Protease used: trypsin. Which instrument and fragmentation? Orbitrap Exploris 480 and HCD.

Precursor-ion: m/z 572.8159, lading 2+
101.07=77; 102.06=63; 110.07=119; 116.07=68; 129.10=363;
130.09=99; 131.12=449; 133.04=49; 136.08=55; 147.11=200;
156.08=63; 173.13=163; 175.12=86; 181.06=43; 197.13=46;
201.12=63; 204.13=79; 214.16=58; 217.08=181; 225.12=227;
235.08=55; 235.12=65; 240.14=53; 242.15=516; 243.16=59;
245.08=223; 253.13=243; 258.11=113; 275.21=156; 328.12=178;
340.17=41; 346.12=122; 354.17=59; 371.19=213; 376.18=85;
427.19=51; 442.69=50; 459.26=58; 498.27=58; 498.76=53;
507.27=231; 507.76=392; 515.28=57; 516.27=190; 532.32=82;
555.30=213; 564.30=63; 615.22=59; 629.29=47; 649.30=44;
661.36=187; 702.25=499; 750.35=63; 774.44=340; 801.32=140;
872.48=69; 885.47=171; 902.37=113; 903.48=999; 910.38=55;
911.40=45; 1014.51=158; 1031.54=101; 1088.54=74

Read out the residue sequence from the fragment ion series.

Neutral mass 1143.617 Da (precursor m/z 572.8159, 2+).

y ladder, starting at 19.018 for water plus a proton, read from the C-terminus:
y1 147.11: +128.09 = K
y2 275.21: +128.10 = K
y4 532.32: +257.11 = possibly A + W, or E + Q (order not shown)
y5 661.36: +129.04 = E
y6 774.44: +113.08 = L/I
y7 903.48: +129.04 = E
y8 1031.54: +128.06 = Q
From the final y ion to the whole peptide (MH+): 113.08 = L/I

The b-ion series, read from the N-terminus, with a start of 1.007 (one proton):
b2 242.15: +241.14 = possibly L/I + Q (order not shown)
b3 371.19: +129.04 = E

Reading, N- to C-terminus: LQELE<gap 257.11>KK (unresolved stretches are given as masses). Any L could be I.

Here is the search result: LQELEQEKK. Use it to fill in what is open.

Gap 257.11 -> QE (257.101)
Peptide mass: 1143.614 Da (calculated).

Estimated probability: 99%
Fragment matches: immonium Q 101.07 | immonium E 102.06 | y1-H2O 129.10 | y1-NH3 130.09 | y1 147.11 | a2 214.16 | b2-NH3 225.12 | b2 242.15 | int QE 258.11 | y2 275.21 | b3-NH3 354.17 | b3 371.19 | y8-H2O 2+ 507.27 | y8-NH3 2+ 507.76 | y4-NH3 515.28 | y8 2+ 516.27 | y4 532.32 | parent-NH3 2+ 564.30 | y5 661.36 | y6 774.44 | y7-H2O 885.47 | y7 903.48 | y8-NH3 1014.51 | y8 1031.54